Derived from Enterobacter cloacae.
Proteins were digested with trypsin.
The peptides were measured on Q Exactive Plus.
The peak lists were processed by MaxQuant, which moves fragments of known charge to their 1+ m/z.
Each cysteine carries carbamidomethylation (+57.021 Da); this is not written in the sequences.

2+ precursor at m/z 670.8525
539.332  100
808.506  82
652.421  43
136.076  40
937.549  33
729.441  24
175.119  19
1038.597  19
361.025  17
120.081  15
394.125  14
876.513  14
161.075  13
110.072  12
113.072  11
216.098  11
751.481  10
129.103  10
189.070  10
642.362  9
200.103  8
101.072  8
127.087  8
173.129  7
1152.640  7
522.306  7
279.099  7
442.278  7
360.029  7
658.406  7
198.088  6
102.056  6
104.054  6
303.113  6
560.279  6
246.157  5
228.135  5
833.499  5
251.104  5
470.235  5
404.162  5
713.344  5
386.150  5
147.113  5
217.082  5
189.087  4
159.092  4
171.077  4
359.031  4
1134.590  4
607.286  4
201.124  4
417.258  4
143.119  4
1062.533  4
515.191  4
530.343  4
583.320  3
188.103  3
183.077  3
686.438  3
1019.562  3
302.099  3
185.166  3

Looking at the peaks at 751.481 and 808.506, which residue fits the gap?
The match is glycine (G): gap 57.025, residue mass 57.021.

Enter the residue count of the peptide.
Peptide length = 13 residues.

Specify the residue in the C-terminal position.
R (arginine).

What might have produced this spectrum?
  GMNTEGVLPGPLR [99%]

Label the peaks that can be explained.
y(1) +R: 175.119
y(4) +GPL: 442.278
y(5) +P: 539.332
y(6) +L: 652.421
y(7) +V: 751.481
y(8) +G: 808.506
y(9) +E: 937.549
y(10) +T: 1038.597
y(11) +N: 1152.640
b(2) +GM: 189.070
b(3) +N: 303.113
b(4) +T: 404.162
y(5)-NH3: 522.306
b(4)-H2O: 386.150
b(5)-H2O: 515.191
a(2): 161.075
internal-NT-CO: 188.103
internal-NT-H2O: 198.088
internal-NT: 216.098
imm E: 102.056
imm M: 104.054